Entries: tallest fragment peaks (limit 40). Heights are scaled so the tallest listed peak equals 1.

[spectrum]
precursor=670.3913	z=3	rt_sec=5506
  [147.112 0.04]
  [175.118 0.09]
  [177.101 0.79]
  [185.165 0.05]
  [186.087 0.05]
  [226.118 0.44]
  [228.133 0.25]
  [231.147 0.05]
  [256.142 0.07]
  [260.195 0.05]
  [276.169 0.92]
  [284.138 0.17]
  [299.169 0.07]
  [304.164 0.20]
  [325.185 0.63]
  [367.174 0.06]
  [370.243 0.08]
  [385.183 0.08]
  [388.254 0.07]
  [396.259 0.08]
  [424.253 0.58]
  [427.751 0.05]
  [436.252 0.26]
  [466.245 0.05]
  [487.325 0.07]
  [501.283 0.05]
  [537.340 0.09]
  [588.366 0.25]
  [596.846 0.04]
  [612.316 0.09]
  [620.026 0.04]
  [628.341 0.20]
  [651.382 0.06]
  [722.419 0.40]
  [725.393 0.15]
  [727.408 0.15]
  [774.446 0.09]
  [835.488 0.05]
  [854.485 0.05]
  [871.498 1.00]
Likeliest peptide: (cam)-FVPQVVLNALPWTVQIK, probability 70%
Observed mass: 2008.152 Da
Assigned peaks:
m/z 147.112: y1+
m/z 260.195: y2+
m/z 388.254: y3+
m/z 487.325: y4+
m/z 588.366: y5+
m/z 774.446: y6+
m/z 871.498: y7+
m/z 436.252: y7++
m/z 304.164: b2+
m/z 628.341: b5+
m/z 727.408: b6+
m/z 370.243: y3-H2O+
m/z 854.485: y7-NH3+
m/z 177.101: a1+
m/z 276.169: a2+
m/z 186.087: int NA
m/z 226.118: int PQ
m/z 228.133: int QV
m/z 256.142: int PW-CO
m/z 284.138: int PW
m/z 299.169: int LNA
m/z 325.185: int VPQ
m/z 367.174: int PWT-H2O
m/z 385.183: int PWT
m/z 424.253: int VPQV
m/z 537.340: int PQVVL
m/z 651.382: int PQVVLN
m/z 725.393: int PWTVQI

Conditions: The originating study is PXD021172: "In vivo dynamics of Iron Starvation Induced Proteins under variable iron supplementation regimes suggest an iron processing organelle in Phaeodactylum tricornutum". The sample originates from Phaeodactylum tricornutum. Conditions of this sample: material: cells. Protease used: trypsin. Recorded on Q Exactive Plus.